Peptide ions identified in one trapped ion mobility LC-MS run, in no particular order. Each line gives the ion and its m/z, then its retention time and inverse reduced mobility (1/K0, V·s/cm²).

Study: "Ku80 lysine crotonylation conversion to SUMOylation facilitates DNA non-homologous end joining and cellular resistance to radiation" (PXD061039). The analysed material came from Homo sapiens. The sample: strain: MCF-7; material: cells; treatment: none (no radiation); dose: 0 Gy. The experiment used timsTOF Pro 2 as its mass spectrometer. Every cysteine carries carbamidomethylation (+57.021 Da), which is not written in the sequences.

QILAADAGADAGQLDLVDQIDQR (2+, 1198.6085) RT 63.9 min; 1/K0 = 1.302
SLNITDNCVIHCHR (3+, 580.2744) RT 18.3 min; 1/K0 = 0.836
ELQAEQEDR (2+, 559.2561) RT 2.6 min; 1/K0 = 0.884
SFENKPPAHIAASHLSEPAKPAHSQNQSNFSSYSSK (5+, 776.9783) RT 15.1 min; 1/K0 = 1.026
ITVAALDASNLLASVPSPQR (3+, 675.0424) RT 73.0 min; 1/K0 = 0.939
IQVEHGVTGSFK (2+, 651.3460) RT 13.5 min; 1/K0 = 0.977
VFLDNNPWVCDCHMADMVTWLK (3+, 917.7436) RT 79.9 min; 1/K0 = 1.014
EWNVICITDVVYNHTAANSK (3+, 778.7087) RT 66.1 min; 1/K0 = 0.952
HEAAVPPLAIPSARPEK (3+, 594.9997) RT 25.9 min; 1/K0 = 0.951
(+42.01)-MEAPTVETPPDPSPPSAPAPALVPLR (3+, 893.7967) RT 76.8 min; 1/K0 = 0.979
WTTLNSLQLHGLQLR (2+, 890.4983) RT 56.0 min; 1/K0 = 1.188
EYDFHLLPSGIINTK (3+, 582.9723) RT 60.9 min; 1/K0 = 0.837
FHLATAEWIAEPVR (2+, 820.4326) RT 50.1 min; 1/K0 = 1.074
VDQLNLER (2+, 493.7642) RT 15.1 min; 1/K0 = 0.856
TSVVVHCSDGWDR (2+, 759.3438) RT 13.5 min; 1/K0 = 1.036
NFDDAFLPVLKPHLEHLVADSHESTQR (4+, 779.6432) RT 58.5 min; 1/K0 = 1.026
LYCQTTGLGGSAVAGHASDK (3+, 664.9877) RT 15.6 min; 1/K0 = 0.991
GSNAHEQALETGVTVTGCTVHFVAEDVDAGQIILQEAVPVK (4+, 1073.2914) RT 81.6 min; 1/K0 = 1.266
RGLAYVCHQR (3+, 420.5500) RT 0.7 min; 1/K0 = 0.767
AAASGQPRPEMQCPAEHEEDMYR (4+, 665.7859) RT 15.5 min; 1/K0 = 0.931
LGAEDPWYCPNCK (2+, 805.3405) RT 32.6 min; 1/K0 = 1.031
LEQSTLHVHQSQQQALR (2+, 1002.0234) RT 8.0 min; 1/K0 = 1.176
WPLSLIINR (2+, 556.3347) RT 64.3 min; 1/K0 = 0.897
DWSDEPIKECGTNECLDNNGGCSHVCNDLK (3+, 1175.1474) RT 32.1 min; 1/K0 = 1.089
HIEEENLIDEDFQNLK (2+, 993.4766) RT 48.9 min; 1/K0 = 1.175
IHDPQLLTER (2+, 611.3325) RT 14.7 min; 1/K0 = 0.936
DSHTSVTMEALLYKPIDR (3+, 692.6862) RT 46.5 min; 1/K0 = 0.997
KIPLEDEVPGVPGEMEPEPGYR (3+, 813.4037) RT 51.6 min; 1/K0 = 0.914
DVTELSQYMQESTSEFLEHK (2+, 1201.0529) RT 75.9 min; 1/K0 = 1.349
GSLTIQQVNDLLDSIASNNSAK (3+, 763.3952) RT 79.3 min; 1/K0 = 1.008
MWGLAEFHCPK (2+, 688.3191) RT 39.7 min; 1/K0 = 1.032
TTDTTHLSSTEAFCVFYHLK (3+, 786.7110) RT 52.8 min; 1/K0 = 1.045
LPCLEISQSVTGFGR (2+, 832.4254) RT 58.5 min; 1/K0 = 1.074
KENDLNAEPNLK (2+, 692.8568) RT 8.7 min; 1/K0 = 0.968
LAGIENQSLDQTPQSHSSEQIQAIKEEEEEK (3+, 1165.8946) RT 32.8 min; 1/K0 = 1.111
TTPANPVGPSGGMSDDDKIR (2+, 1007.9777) RT 17.9 min; 1/K0 = 1.163
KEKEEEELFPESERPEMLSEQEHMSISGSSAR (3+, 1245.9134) RT 36.7 min; 1/K0 = 1.113
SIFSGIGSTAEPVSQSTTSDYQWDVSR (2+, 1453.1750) RT 62.3 min; 1/K0 = 1.351
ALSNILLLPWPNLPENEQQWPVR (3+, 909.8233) RT 86.2 min; 1/K0 = 0.999
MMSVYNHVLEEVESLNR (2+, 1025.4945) RT 68.0 min; 1/K0 = 1.212
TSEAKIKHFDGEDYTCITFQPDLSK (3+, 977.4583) RT 68.4 min; 1/K0 = 1.019
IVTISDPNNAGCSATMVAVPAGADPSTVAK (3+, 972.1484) RT 51.7 min; 1/K0 = 1.203
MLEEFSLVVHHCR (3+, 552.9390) RT 35.1 min; 1/K0 = 0.828
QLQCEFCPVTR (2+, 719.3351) RT 25.2 min; 1/K0 = 0.994
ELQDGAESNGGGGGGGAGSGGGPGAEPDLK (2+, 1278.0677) RT 17.8 min; 1/K0 = 1.249
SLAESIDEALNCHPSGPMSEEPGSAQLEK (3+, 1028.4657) RT 57.1 min; 1/K0 = 1.021
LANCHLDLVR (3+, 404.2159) RT 17.6 min; 1/K0 = 0.779
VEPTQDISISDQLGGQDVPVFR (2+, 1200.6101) RT 63.5 min; 1/K0 = 1.261
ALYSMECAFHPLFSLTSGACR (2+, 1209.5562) RT 73.5 min; 1/K0 = 1.332
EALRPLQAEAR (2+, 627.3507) RT 10.4 min; 1/K0 = 0.939
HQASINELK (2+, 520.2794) RT 5.6 min; 1/K0 = 0.875
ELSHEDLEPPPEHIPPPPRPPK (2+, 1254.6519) RT 28.5 min; 1/K0 = 1.312
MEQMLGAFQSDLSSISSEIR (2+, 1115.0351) RT 79.5 min; 1/K0 = 1.259
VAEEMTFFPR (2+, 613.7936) RT 43.8 min; 1/K0 = 0.935
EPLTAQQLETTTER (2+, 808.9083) RT 25.7 min; 1/K0 = 1.063
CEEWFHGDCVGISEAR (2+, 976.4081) RT 35.3 min; 1/K0 = 1.159
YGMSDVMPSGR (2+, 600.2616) RT 26.7 min; 1/K0 = 0.892
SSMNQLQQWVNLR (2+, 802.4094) RT 55.2 min; 1/K0 = 1.077
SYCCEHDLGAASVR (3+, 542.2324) RT 10.7 min; 1/K0 = 0.834
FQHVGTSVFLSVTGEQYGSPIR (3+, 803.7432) RT 54.8 min; 1/K0 = 0.967
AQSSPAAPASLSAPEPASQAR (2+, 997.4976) RT 23.0 min; 1/K0 = 1.189
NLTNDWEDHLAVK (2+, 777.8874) RT 45.9 min; 1/K0 = 1.069